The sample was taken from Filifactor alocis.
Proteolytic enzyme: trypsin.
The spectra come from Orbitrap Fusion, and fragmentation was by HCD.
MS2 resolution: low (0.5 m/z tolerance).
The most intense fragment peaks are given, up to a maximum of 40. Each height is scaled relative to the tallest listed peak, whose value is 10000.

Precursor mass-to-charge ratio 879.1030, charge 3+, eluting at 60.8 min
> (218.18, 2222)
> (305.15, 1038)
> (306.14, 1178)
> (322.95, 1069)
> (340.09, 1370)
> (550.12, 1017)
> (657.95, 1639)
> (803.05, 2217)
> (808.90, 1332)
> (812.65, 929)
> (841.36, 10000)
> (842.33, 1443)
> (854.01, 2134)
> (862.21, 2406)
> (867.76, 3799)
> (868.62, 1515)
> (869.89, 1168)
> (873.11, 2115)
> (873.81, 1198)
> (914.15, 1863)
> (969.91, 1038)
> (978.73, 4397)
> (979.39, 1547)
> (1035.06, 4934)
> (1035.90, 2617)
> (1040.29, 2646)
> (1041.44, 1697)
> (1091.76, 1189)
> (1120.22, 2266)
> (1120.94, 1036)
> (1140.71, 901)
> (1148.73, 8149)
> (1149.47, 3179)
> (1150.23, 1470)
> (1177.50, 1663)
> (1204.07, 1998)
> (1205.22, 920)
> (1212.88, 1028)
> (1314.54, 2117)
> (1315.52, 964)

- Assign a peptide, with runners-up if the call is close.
  NPQGGIIEQEAAIHHSNVMLYDAK (confidence 99%)

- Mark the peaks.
  218.18 is y2+ +AK, 305.15 is y5++ +LYD, 1177.50 is y10+, 1314.54 is y11+ +H, 657.95 is y11++, 914.15 is y16++, 978.73 is y17++ +E, 1035.06 is y18++ +I, 1091.76 is y19++ +I, 1120.22 is y20++ +G, 1148.73 is y21++ +G, 1212.88 is y22++ +Q, 808.90 is y22+++, 340.09 is b3+ +NPQ, 550.12 is b6-NH3+, 969.91 is y17-NH3++ or y17-H2O++, 1204.07 is y22-NH3++ or y22-H2O++, 873.11 is p-H2O+++, 1315.52 is y11+ isotope

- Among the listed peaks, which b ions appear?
  b3.

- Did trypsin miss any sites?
  Count: 0.

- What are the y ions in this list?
  y2, y5, y10, y11, y16, y17, y18, y19, y20, y21 and y22.